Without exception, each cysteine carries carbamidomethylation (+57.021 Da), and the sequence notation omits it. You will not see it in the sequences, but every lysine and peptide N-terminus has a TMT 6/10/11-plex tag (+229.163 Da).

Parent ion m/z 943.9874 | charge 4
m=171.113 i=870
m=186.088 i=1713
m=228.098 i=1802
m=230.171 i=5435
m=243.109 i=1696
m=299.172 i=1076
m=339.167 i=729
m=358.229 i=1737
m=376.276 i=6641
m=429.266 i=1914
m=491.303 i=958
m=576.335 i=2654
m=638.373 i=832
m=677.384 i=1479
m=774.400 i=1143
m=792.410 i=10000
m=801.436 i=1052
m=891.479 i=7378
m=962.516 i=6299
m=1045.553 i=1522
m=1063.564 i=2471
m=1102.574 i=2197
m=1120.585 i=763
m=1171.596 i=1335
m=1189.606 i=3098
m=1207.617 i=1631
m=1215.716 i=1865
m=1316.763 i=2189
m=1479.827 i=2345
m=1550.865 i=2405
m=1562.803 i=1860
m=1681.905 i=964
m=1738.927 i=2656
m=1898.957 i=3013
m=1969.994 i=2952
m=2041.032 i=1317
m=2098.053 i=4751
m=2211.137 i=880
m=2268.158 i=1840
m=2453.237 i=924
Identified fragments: 376.28 y1 +K, 491.30 y2 +D, 638.37 y3 +F, 801.44 y4 +Y, 1215.72 y6 +GK, 1316.76 y7 +T, 1479.83 y8 +Y, 1550.87 y9 +A, 1681.91 y10 +M, 1738.93 y11 +G, 1898.96 y12 +C, 1969.99 y13 +A, 2041.03 y14 +A, 2098.05 y15 +G, 2211.14 y16 +L, 2268.16 y17 +G, 2453.24 y19 +GQ, 358.23 b1 +Q, 429.27 b2 +A, 576.34 b3 +F, 677.38 b4 +T, 792.41 b5 +D, 891.48 b6 +V, 962.52 b7 +A, 1063.56 b8 +T, 1120.59 b9 +G, 1207.62 b10 +S, 1562.80 b14, 774.40 b5-H2O, 1045.55 b8-H2O, 1102.57 b9-H2O, 1189.61 b10-H2O, 171.11 internal VA, 186.09 internal GQ, 243.11 internal GQG, 299.17 internal LGQ, 230.17 whole tag
Candidates, best first:
- QAFTDVATGSLGQGLGAACGMAYTGKYFDK (0.99)
Monoisotopic mass: 3771.9209 Da
Precursor mass error: -0.1 ppm
Intensity explained: 96%
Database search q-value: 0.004
Source protein: Transketolase (TKT, P29401)
Protein positions: 115-144
Species: Homo sapiens
Precursor neutral mass: 3771.920 Da
Order not fixed by the main ion series: G12-Q13, G25-K26

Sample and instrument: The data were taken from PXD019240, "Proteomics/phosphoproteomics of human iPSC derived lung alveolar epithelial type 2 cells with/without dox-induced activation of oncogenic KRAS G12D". Source species: Homo sapiens. Conditions of this sample: strain: iPSC line with NKX2-1 GFP and SFTPC tdTomato reporters; material: iPSC-derived alveolar epithelial type 2 cells; genotype: doxycycline-inducible KRAS G12D in AAVS1; extract: whole proteome; tmt mix: doxycycline vs vehicle. Proteins were cut into peptides with trypsin. MS used: Q Exactive HF-X. These are deconvoluted peaks, so an ion of higher charge, the precursor included, can appear at its 1+ m/z.